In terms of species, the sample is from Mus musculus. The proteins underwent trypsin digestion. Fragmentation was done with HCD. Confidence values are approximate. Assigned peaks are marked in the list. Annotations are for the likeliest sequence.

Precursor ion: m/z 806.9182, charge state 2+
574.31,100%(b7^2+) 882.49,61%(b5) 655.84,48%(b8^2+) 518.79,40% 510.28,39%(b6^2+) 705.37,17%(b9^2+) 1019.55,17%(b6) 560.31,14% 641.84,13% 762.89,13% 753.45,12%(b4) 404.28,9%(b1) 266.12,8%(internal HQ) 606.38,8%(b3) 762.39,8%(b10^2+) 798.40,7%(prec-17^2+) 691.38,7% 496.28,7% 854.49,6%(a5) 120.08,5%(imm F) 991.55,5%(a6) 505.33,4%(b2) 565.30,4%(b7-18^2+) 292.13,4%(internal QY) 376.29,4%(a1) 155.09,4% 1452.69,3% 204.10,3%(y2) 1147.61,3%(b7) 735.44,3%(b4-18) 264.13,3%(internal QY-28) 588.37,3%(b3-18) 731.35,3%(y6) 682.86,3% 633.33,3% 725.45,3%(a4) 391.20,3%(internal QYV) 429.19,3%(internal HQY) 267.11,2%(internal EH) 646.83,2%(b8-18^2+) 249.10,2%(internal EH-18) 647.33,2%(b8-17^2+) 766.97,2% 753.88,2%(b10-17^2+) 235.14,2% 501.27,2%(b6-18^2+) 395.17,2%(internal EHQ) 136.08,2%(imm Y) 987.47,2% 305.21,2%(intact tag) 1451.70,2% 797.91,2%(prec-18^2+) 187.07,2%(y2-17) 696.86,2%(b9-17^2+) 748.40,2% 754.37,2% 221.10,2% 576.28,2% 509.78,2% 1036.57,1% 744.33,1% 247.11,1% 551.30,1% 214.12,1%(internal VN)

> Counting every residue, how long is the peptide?
A total of 11 residues.

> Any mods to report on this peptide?
Yes. The peptide carries the following: a TMTpro tag on the N-terminus.

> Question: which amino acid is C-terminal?
It is alanine (A).

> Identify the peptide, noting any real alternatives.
{"(tmtpro)-VTTFEHQYVNA": "confident, 99%"}

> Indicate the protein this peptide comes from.
Guanine nucleotide-binding protein subunit alpha-11 (Gna11, P21278), residues 121 to 131.

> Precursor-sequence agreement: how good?
The error is +0.1 ppm, given a calculated m/z of 806.9182.

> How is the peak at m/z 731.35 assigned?
The peak at m/z 731.35 is assigned to y6, which represents the last 6 residues (HQYVNA), charge 1+.